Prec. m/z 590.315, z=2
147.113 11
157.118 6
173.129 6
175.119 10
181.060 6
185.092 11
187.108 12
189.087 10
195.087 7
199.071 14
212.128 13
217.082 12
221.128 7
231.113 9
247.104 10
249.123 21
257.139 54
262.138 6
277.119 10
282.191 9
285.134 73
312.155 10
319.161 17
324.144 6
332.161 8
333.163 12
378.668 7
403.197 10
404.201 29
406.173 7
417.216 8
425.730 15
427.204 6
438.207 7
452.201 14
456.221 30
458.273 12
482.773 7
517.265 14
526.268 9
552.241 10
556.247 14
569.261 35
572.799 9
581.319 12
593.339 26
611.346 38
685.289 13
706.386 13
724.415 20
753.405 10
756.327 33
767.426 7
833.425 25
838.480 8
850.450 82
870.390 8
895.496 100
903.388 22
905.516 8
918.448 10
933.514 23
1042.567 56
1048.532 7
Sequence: HFGAVVIHGDK
Probability: 0.99
Modified residues: none
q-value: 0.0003
Neutral mass: 1178.615 Da
Peak labels:
- y9, 895.496
- b2, 285.134
- y10, 1042.567
- a2, 257.139
- y4, 456.221
- b7, 724.415
- y3, 319.161
- b10++, 517.265
- precursor-H2O++, 581.319
- y1, 147.113
- y8, 838.480
- y4-H2O, 438.207
- b3-H2O, 324.144
- y2, 262.138

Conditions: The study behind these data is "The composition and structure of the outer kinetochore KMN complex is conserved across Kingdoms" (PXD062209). Biological source: Arabidopsis thaliana. Conditions of this sample: material: cell suspension culture; extract: GSrhino affinity purification, on-bead digest. The sample was digested using trypsin. The measurements were made on Q Exactive.